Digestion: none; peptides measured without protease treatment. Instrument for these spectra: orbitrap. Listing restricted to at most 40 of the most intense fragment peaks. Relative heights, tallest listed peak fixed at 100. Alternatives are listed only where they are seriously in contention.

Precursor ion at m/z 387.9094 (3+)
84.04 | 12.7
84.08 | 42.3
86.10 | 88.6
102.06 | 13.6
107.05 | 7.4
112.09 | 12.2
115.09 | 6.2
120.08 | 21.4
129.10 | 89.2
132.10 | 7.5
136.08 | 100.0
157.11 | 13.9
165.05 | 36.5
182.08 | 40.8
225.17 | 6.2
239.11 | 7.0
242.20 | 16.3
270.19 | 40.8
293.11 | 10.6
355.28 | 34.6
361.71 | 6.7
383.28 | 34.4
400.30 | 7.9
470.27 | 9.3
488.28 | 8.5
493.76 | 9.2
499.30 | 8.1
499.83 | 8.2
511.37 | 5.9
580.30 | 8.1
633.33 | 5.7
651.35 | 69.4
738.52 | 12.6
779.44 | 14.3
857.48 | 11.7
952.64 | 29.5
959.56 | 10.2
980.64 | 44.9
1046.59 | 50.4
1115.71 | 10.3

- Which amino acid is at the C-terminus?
  Tyrosine, written Y.

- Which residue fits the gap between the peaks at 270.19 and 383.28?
  For a gap of 113.09, the match is leucine or isoleucine (L/I), with residue mass 113.08.

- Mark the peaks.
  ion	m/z
y1	182.08
y4	580.30
y5	651.35
y6	779.44
b2	270.19
b3	383.28
b4	511.37
b6	738.52
b8	980.64
y2-H2O	293.11
y5-H2O	633.33
a2	242.20
a3	355.28
a8	952.64
internal ARLE	470.27
Imm-E-H2O	84.04
Imm-K-NH3	84.08
Imm-L/I	86.10
Imm-E	102.06
Imm-R-NH3	112.09
Imm-Y	136.08

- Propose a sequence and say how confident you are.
  RILKARLEY
Reliability: almost certain, 99%

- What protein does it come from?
  General transcription and DNA repair factor IIH helicase subunit XPD (ERCC2, P18074), residues 631 to 639.